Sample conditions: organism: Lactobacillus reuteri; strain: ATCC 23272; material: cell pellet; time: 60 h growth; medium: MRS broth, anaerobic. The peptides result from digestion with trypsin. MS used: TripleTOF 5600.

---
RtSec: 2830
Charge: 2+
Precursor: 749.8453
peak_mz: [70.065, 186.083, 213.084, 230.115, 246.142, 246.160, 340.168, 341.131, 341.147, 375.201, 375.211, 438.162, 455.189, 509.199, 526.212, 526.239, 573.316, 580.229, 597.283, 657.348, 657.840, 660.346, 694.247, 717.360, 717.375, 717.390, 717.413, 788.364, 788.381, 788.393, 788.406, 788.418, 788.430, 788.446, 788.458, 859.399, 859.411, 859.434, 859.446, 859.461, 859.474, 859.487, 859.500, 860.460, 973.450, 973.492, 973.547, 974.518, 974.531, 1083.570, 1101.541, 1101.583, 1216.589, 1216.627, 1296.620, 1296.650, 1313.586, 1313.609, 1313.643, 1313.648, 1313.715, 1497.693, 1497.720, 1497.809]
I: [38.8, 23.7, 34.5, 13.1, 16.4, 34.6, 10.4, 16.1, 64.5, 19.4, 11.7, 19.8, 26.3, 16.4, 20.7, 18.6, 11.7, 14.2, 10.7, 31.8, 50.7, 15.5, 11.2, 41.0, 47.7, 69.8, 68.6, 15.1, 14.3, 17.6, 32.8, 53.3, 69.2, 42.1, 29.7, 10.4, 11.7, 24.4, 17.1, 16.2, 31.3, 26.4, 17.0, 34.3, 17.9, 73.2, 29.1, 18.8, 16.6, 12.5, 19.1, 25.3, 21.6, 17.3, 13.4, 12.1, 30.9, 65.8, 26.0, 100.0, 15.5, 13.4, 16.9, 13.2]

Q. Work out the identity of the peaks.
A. 246.160 -> y2; 375.201 -> y3; 573.316 -> y5; 660.346 -> y6; 717.390 -> y7; 788.430 -> y8; 859.461 -> y9; 973.492 -> y10; 1101.583 -> y11; 1216.589 -> y12; 1313.643 -> y13; 657.348 -> y13(2+); 186.083 -> b2; 526.239 -> b5; 1083.570 -> y11-18; 1296.620 -> y13-17; 509.199 -> b5-17; 341.147 -> PDQ internal; 455.189 -> NPDQ internal; 70.065 -> imm. P; 657.840 -> y13(2+) isotope

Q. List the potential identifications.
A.
* ANPDQNAAGSVVEAR 0.99

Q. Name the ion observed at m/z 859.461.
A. The ion observed at m/z 859.461 is y9. It represents the last 9 residues (AAGSVVEAR), charge 1+.

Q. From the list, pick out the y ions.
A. y2, y3, y5, y6, y7, y8, y9, y10, y11, y12 and y13.